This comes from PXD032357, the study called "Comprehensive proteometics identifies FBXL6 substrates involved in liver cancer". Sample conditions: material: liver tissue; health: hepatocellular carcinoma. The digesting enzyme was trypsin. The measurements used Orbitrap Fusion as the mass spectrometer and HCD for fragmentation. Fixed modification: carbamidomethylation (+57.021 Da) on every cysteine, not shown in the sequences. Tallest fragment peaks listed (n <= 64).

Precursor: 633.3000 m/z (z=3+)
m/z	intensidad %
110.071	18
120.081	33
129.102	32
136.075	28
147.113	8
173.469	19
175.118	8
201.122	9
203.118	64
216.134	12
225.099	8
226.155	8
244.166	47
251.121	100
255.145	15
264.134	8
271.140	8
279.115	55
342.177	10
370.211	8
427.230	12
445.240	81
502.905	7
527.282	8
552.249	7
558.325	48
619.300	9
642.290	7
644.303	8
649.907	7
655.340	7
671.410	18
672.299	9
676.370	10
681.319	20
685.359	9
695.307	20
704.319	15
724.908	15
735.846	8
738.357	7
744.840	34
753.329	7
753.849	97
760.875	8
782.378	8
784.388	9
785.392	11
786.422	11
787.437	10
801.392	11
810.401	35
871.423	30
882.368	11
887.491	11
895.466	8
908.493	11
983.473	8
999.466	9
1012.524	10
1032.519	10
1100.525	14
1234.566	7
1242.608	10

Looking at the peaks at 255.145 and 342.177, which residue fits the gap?
A gap of 87.032 fits serine (S), residue mass 87.032.

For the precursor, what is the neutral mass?
1896.878 Da, where the mass equals 3 times (m/z − 1.00728).

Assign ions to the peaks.
y2 +HV = 255.145 | y3 +S = 342.177 | y5 +K[GG]T = 685.359 | y7 +GE = 871.423 | y9 +TQ = 1100.525 | y10++ +H = 619.300 | y13++ +PGD = 753.849 | y13+++ = 502.905 | y14++ +L = 810.401 | b2 +FM = 279.115 | y13-H2O++ = 744.840 | y14-H2O++ = 801.392 | a2 = 251.121 | imm(H) = 110.071 | imm(F) = 120.081

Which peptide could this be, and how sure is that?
{"FMLPGDHTQGEK[GG]TSHV": "99%"}